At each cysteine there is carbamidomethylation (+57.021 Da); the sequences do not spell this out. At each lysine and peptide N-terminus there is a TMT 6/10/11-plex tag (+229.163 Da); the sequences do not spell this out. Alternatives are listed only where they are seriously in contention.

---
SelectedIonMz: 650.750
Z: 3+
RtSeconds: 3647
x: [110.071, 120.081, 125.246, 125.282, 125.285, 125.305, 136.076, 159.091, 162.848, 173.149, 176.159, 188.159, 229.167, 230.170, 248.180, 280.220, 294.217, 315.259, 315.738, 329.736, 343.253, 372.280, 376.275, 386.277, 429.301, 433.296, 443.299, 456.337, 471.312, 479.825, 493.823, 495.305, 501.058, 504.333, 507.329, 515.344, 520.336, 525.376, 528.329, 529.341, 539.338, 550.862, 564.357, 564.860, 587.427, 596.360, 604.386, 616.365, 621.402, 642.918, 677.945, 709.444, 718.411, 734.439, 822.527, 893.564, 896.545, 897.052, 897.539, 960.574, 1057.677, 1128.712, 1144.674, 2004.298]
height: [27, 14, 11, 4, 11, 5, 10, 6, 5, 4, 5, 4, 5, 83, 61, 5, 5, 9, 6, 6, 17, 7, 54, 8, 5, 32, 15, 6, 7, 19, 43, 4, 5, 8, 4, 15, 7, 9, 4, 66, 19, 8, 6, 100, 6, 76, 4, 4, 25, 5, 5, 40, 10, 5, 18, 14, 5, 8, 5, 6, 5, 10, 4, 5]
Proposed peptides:
- KALNTAALLGYK, 99%
Elemental formula: C82[13C]12H159N18[15N]3O22 | Monoisotopic mass: 1949.2282 Da | Share of listed intensity explained: 61% | Bond coverage: 11 of 11 | Protein: Sulfurtransferase (tstd3, A0A8C5AJS3) | Measured neutral mass: 1949.228 Da | Order taken from the database: none
Annotated peaks:
b7++	564.860
whole tag	230.170
y3	596.360
b6++	529.341
y1	376.275
b5++	493.823
y4	709.444
b8++	621.402
y2	539.338
y5	822.527
b4++	443.299
y6	893.564
imm(Y)	136.076
b7	1128.712
b3++	386.277
b6-H2O++	520.336
b1	587.427
b2++	329.736
b6	1057.677
b9++	677.945
b1++	294.217

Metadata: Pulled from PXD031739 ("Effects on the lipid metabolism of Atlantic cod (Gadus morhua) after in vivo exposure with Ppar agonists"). Origin (species): Gadus morhua. Sample details: material: liver. The digestion used trypsin. Which instrument and fragmentation? Q Exactive and HCD.